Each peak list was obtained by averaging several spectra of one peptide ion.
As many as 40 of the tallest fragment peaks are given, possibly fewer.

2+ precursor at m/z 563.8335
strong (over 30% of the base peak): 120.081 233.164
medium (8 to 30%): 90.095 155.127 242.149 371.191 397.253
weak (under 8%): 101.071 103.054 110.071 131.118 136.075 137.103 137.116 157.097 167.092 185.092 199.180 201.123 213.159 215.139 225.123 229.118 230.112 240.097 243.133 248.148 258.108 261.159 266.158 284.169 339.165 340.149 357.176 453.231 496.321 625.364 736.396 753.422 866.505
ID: FLLQEVLEK[Label:13C(6)15N(2)]
Estimated confidence: 0.99
Mods: a heavy SILAC label on K9
Chemical formula: C47[13C]6H87N9[15N]2O15
Organism: Escherichia coli
Residues the ladder does not order: F1-L2
Peak assignments:
101.071 → Imm-Q
120.081 → Imm-F
137.116 → y1-H2O
155.127 → y1
201.123 → int EV-CO
213.159 → int VL
215.139 → int LE-CO
225.123 → int LE-H2O
229.118 → int EV
230.112 → int QE-CO
233.164 → a2
240.097 → int QE-H2O
242.149 → int LQ
243.133 → int LE
258.108 → int QE
261.159 → b2
266.158 → y2-H2O
284.169 → y2
339.165 → int QEV-H2O
357.176 → int QEV
371.191 → int LQE
397.253 → y3
496.321 → y4
625.364 → y5
736.396 → y6-NH3
753.422 → y6
866.505 → y7

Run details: Derived from Escherichia coli. These are HCD spectra.